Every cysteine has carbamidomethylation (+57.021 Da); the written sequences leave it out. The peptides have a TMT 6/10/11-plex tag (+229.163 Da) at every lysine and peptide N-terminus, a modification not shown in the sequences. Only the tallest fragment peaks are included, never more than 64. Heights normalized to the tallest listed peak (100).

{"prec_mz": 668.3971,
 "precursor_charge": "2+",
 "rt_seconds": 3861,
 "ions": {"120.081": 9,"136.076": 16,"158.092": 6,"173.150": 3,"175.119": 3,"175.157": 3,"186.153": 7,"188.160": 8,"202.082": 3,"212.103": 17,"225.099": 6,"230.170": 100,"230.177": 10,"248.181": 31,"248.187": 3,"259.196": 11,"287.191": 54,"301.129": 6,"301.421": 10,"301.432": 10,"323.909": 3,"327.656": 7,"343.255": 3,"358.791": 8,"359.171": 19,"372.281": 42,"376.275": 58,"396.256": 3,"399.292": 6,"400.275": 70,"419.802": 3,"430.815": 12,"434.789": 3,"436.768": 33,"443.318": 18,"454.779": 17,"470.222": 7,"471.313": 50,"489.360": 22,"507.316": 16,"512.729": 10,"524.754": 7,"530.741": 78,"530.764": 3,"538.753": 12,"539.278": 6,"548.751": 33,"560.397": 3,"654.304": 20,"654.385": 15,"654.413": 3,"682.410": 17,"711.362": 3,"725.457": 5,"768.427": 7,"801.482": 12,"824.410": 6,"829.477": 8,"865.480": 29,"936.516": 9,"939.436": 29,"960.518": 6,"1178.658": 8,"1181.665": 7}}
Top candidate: GLAPNFMK
Confidence in the match: about even, 60%
Competing matches: GIAPNFMK (about even, 40%)
Neutral mass: 1334.780 Da
Interpreted peaks (best match): F immonium 120.081, tag ion 230.170, a1 259.196, b1 287.191, internal PNF 359.171, a2 372.281, y1 376.275, b2 400.275, a3 443.318, b3 471.313, y2 507.316, y3 654.385, a5 654.413, b5 682.410, y4 768.427, a6 801.482, b6 829.477, y5 865.480, y6 936.516, b7 960.518

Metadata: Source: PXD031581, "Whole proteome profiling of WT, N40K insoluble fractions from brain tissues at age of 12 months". Species of origin: Mus musculus. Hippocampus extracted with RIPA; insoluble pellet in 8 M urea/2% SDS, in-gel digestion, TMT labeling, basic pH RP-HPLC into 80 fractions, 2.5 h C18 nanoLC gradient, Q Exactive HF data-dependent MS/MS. Recorded for this sample: run type: fraction series; material: hippocampus; time: 12 months of age; extract: RIPA-insoluble fraction (8 M urea, 2% SDS); tmt mix: wild type and N40K transgenic; fraction: 30. Protein digestion was performed with trypsin. Spectra from Q Exactive HF, fragmentation method HCD.